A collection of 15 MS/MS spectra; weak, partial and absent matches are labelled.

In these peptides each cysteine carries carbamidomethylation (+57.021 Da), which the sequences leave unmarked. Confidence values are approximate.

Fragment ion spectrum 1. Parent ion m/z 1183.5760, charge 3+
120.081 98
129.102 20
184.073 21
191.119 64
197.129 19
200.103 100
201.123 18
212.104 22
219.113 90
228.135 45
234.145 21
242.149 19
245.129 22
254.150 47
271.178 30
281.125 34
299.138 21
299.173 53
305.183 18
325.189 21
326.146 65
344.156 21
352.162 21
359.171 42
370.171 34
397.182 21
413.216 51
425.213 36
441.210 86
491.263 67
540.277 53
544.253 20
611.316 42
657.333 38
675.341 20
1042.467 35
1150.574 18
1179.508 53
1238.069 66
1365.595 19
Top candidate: AFLSAGGAVGAAVPGGSAAVAGTNQVWHSYWDWASK picked at isotope +2, probable
Assignments: 200.103 = int GAA; 120.081 = imm F; 219.113 = b2; 441.210 = int PGGSAA; 491.263 = y4; 1238.069 = y23(2+); 326.146 = int TNQ-H2O; 191.119 = a2; 299.173 = int AVGA; 1179.508 = y9; 254.150 = int VPG; 228.135 = int GAV; 657.333 = b8-H2O; 1042.467 = y8; 370.171 = int PGGSA; 212.104 = int PGG; 325.189 = int AVPG; 299.138 = int PGGS; 234.145 = y2; 344.156 = int TNQ; 675.341 = b8; 129.102 = y1-H2O; 1365.595 = y10; 242.149 = int AAV; 305.183 = y3

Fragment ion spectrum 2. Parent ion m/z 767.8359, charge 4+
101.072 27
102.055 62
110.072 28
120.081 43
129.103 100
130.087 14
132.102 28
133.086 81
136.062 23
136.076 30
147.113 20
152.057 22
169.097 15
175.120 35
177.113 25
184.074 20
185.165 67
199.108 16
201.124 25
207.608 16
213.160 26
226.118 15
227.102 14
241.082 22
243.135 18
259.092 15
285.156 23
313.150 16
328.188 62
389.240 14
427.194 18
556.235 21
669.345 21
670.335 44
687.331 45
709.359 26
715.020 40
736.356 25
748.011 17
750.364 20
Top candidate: IVDIKQEDGHM[Oxidation]QNGTEEENVNS[Phospho]DKEL picked at isotope +1, possible or IVDIKQEDGHM[Oxidation]QN[Deamidated]GTEEENVNS[Phospho]DKEL, unlikely
Deamidation and a 13C precursor both add about 1 Da.
Assignments (best match): 185.165 = a2; 102.055 = imm E; 328.188 = b3; 687.331 = y6-H3PO4; 110.072 = imm H; 132.102 = y1; 101.072 = imm Q; 213.160 = b2; 243.135 = y2-H2O; 389.240 = y3

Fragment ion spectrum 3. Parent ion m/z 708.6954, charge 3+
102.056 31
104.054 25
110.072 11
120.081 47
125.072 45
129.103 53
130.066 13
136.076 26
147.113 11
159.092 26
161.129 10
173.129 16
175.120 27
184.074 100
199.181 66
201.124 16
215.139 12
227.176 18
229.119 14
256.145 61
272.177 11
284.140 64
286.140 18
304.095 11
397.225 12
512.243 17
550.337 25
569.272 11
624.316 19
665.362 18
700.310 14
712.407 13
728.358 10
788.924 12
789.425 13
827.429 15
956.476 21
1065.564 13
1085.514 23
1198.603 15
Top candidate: LLPWLDGMLEEDE[Methyl]KFFK, unlikely or LLPWLDGMLEEDEK[Methyl]FFK, unlikely
The peaks do not settle the modification site.
Assignments (best match): 199.181 = a2; 129.103 = y1-H2O; 120.081 = imm F; 102.056 = imm E; 159.092 = imm W; 104.054 = imm M; 1085.514 = y8; 956.476 = y7; 227.176 = b2; 286.140 = int LDG; 1198.603 = y9; 827.429 = y6; 700.310 = int PWLDGM; 712.407 = y5; 397.225 = int LPW; 304.095 = int DGM; 147.113 = y1; 569.272 = int PWLDG

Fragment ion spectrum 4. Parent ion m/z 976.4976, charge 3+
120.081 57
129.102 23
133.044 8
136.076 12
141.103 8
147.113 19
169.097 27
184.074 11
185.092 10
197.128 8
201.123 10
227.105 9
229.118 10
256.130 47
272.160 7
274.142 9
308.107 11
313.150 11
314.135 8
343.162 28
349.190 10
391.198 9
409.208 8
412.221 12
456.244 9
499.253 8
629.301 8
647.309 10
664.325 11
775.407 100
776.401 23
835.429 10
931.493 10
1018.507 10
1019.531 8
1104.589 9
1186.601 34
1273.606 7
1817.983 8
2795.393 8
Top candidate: SSVLNYILNDLLCFSPASGVPESIAMK picked at isotope +2, likely or SSVLNYILN[Deamidated]DLLCFSPASGVPESIAMK picked at isotope +1, unlikely
Deamidation and a 13C precursor both add about 1 Da.
Assignments (best match): 775.407 = y7; 120.081 = imm F; 256.130 = b3-H2O; 1186.601 = y12; 343.162 = int LND; 169.097 = int PA; 129.102 = y1-H2O; 147.113 = y1; 136.076 = imm Y; 412.221 = int PASGV; 664.325 = b6; 308.107 = int CF; 313.150 = int PASG; 201.123 = int SI; 1018.507 = y10; 931.493 = y9; 185.092 = int SP; 647.309 = b6-NH3; 349.190 = y3; 229.118 = int DL; 456.244 = int ILND; 391.198 = int LNY; 274.142 = b3; 227.105 = int PE; 314.135 = int PES; 133.044 = imm C(cam); 197.128 = int VP; 629.301 = int PESIAM; 141.103 = int PA-CO; 272.160 = int SIA

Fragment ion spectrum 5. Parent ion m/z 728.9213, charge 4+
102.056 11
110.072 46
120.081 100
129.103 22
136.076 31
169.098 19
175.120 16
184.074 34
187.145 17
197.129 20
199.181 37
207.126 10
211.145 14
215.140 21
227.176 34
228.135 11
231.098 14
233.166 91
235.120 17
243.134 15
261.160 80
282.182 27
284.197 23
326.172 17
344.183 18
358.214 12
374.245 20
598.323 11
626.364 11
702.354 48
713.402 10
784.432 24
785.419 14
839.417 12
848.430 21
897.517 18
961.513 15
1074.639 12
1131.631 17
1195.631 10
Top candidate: FLLLGVPALLHTTLLNPHLASPM[Oxidation]ALSR picked at isotope +1, possible
Assignments: 120.081 = imm F; 233.166 = a2; 261.160 = b2; 110.072 = imm H; 199.181 = int LL-CO; 227.176 = int LL; 282.182 = int PAL; 784.432 = y8-CH4SO; 284.197 = int LLG; 848.430 = y8; 215.140 = int TL; 374.245 = b3; 197.129 = int VP; 169.098 = int PA; 897.517 = y9-CH4SO; 187.145 = int TL-CO; 1131.631 = y11-CH4SO; 235.120 = int PH; 175.120 = y1; 961.513 = y9; 358.214 = y3-NH3; 598.323 = y11(2+); 228.135 = int LN; 626.364 = y6-CH4SO; 1195.631 = y11; 207.126 = int PH-CO

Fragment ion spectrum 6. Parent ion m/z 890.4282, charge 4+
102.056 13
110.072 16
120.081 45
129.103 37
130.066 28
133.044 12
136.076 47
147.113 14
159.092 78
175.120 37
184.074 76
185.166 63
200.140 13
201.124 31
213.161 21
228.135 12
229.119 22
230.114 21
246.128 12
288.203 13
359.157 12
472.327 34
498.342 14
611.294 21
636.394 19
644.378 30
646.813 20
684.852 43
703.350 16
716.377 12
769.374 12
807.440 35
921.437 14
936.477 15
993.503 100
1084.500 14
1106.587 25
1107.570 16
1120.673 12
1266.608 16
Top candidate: IVPPRGPPNFGWDAIFEYEGQTYAEMDKAEK picked at isotope +3, possible or IVPPRGPPN[Deamidated]FGWDAIFEYEGQTYAEMDKAEK picked at isotope +2, unlikely
Deamidation and a 13C precursor both add about 1 Da.
Assignments (best match): 159.092 = imm W; 185.166 = a2; 136.076 = imm Y; 120.081 = imm F; 129.103 = y1-H2O; 130.066 = y2-NH3(2+); 213.161 = b2; 703.350 = y6-H2O; 921.437 = y8; 147.113 = y1; 1084.500 = y9; 102.056 = imm E

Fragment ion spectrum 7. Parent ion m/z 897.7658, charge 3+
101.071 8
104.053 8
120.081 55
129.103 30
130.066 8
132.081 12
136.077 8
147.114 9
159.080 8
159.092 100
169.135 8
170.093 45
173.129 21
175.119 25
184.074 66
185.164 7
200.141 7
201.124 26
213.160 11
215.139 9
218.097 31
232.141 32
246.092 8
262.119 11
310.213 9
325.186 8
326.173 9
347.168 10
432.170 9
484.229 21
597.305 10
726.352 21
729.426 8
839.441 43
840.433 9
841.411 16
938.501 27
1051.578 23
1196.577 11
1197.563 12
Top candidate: NMWN[Deamidated]FNLADAAFGWLVLEIHDGR picked at isotope +1, possible or NMWNFN[Deamidated]LADAAFGWLVLEIHDGR picked at isotope +1, possible or NMWNFNLADAAFGWLVLEIHDGR picked at isotope +2, unlikely
Deamidation and a 13C precursor both add about 1 Da.
Assignments (best match): 159.092 = imm W; 120.081 = imm F; 839.441 = y7; 232.141 = y2; 218.097 = a2; 938.501 = y8; 175.119 = y1; 1051.578 = y9; 726.352 = y6; 484.229 = y4; 841.411 = y15-NH3(2+); 262.119 = int FN; 213.160 = int LV; 597.305 = y5; 347.168 = y3; 432.170 = b3; 104.053 = imm M; 246.092 = b2; 185.164 = int LV-CO

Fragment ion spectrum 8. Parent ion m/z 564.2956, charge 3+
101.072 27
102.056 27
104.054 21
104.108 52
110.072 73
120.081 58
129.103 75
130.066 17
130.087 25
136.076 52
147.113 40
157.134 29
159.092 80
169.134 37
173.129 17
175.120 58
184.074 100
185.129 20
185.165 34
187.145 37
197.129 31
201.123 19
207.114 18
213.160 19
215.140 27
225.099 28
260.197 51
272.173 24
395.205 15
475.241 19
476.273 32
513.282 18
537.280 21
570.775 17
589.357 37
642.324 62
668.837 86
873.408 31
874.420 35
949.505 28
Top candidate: KQAGQEVSSWLTDLK picked at isotope +1, confident
Assignments: 159.092 = imm W; 129.103 = y1-H2O; 642.324 = b6; 120.081 = b2-H2O(2+); 260.197 = y2; 147.113 = y1; 589.357 = y5; 476.273 = y4; 949.505 = y8; 101.072 = imm Q; 102.056 = imm E; 130.087 = y1-NH3; 513.282 = b5

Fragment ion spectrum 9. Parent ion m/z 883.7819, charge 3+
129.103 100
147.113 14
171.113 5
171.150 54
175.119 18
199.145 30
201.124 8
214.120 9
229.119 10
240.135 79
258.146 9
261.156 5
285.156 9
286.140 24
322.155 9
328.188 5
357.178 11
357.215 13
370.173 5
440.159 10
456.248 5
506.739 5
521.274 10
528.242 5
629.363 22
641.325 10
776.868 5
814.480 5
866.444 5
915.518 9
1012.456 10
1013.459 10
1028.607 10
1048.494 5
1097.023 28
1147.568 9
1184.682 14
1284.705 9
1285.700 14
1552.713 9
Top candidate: VVEKPTSQNLGPHDFHNVQCTIK picked at isotope +1, probable
Assignments: 129.103 = y1-H2O; 171.150 = a2; 199.145 = b2; 1097.023 = y19(2+); 286.140 = int PTS; 147.113 = y1; 357.215 = int VEK; 641.325 = int PTSQNL; 521.274 = y4; 1552.713 = y13; 285.156 = int NLG; 1048.494 = y18(2+); 776.868 = y13(2+); 328.188 = b3; 528.242 = int PTSQN

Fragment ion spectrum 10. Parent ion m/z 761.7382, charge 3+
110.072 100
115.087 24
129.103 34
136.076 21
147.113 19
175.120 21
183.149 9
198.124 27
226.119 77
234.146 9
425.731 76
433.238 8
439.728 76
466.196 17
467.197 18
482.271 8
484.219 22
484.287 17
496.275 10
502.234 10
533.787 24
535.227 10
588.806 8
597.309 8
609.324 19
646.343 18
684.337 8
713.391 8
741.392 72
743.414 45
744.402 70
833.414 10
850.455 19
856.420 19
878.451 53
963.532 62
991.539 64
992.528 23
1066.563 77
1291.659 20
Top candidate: LADRDVAHLPQPINTHAGAASK picked at isotope +1, probable
Assignments: 110.072 = imm H; 1066.563 = y11; 226.119 = int PQ; 439.728 = b8(2+); 741.392 = b7; 991.539 = b9; 878.451 = b8; 129.103 = y1-H2O; 198.124 = int PQ-CO; 533.787 = y11(2+); 1291.659 = y13; 856.420 = y9; 147.113 = y1; 850.455 = a8; 646.343 = y13(2+); 496.275 = b9(2+); 234.146 = y2; 713.391 = a7; 433.238 = y5; 588.806 = y12-H2O(2+)

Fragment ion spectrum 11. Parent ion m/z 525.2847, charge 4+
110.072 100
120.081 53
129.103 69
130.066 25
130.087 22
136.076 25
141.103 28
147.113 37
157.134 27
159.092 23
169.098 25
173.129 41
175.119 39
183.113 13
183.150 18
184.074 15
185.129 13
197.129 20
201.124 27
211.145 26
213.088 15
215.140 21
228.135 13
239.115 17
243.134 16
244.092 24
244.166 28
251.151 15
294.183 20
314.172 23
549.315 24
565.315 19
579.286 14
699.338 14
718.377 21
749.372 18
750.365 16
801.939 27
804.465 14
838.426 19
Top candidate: KLASSSGVKGDSLEELVHNK, possible
Assignments: 110.072 = imm H; 129.103 = y1-H2O; 147.113 = y1; 130.087 = y1-NH3

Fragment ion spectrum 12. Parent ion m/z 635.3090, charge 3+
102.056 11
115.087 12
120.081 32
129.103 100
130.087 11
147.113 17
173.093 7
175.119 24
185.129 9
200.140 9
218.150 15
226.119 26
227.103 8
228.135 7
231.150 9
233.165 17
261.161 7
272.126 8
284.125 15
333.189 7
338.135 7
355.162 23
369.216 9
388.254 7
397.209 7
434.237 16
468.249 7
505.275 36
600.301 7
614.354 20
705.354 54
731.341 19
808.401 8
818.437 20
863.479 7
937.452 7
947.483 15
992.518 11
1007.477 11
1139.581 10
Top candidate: AKDGVEMPQELAEATSAR picked at isotope +1, likely or AKDGVEMPQ[Deamidated]ELAEATSAR, unlikely
Deamidation and a 13C precursor both add about 1 Da.
Assignments (best match): 705.354 = y7; 505.275 = y5; 175.119 = y1; 355.162 = b4-NH3; 818.437 = y8; 731.341 = b7; 434.237 = y4; 947.483 = y9; 102.056 = imm E; 200.140 = b2; 272.126 = int DGV; 468.249 = int PQEL; 333.189 = y3; 600.301 = b6

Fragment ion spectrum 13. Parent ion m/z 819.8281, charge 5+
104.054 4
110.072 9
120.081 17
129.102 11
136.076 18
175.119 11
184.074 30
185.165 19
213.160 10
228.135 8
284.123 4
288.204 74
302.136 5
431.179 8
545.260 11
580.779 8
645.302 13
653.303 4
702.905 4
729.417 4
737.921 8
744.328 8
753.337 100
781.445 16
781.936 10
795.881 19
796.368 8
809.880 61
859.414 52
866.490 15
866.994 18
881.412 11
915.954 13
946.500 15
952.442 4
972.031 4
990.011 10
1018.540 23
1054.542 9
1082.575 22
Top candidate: RYFADLDAHAETDIVIVGAGSCGLSAAYVLSTLRPDLR picked at isotope +2, confident
Assignments: 753.337 = b13(2+); 288.204 = y2; 809.880 = b14(2+); 859.414 = b15(2+); 1018.540 = y19(2+); 1082.575 = y21(2+); 185.165 = int IV-CO; 136.076 = imm Y; 866.994 = y16(2+) 13C; 120.081 = imm F; 781.445 = y14(2+); 946.500 = y17(2+); 866.490 = y16(2+); 645.302 = b11(2+); 915.954 = b16(2+); 545.260 = b9(2+); 175.119 = y1; 881.412 = b7; 990.011 = y18(2+); 213.160 = int IV; 110.072 = imm H; 737.921 = y13(2+); 228.135 = int VGA; 744.328 = b13-H2O(2+); 580.779 = b10(2+); 302.136 = int AET; 284.123 = int AET-H2O; 952.442 = b8; 653.303 = b5; 729.417 = y13-NH3(2+)

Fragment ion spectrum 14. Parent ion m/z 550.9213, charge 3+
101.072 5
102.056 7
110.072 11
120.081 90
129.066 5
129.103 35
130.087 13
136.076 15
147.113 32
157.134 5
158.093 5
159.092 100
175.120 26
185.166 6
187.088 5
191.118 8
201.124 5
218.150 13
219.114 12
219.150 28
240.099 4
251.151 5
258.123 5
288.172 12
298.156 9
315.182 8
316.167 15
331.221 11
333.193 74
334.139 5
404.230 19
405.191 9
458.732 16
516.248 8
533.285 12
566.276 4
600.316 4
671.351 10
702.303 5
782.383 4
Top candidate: FVEQDDWFHDRR picked at isotope +1, likely
Assignments: 159.092 = imm W; 120.081 = imm F; 219.150 = a2; 175.120 = y1; 458.732 = y6(2+); 110.072 = imm H; 331.221 = y2; 516.248 = y7(2+); 102.056 = imm E; 702.303 = y10(2+); 101.072 = imm Q; 158.093 = y1-NH3; 566.276 = y4-NH3

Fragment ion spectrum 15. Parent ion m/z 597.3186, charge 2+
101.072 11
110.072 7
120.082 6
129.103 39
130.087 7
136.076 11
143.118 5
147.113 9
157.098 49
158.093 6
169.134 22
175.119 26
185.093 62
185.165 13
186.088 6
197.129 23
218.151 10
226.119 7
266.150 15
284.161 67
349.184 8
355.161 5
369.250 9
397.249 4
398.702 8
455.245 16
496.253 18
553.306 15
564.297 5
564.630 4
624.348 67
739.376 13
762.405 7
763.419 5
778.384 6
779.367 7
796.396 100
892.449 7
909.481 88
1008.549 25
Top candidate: SPVIGDKFSSR picked at isotope +1, confident
Assignments: 796.396 = y7; 909.481 = y8; 284.161 = b3; 624.348 = y5; 185.093 = b2; 157.098 = a2; 175.119 = y1; 1008.549 = y9; 197.129 = int PV; 169.134 = int PV-CO; 496.253 = y4; 455.245 = y8(2+); 266.150 = b3-H2O; 553.306 = y10(2+); 739.376 = y6; 369.250 = a4; 398.702 = y7(2+); 349.184 = y3; 779.367 = y7-NH3; 892.449 = y8-NH3; 158.093 = y1-NH3; 778.384 = y7-H2O; 120.082 = imm F; 397.249 = b4

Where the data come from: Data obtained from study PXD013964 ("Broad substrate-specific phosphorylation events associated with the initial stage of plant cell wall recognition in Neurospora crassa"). Taxon: Neurospora crassa. Proteolysis: trypsin. The mass spectrometer used for acquisition was Q Exactive.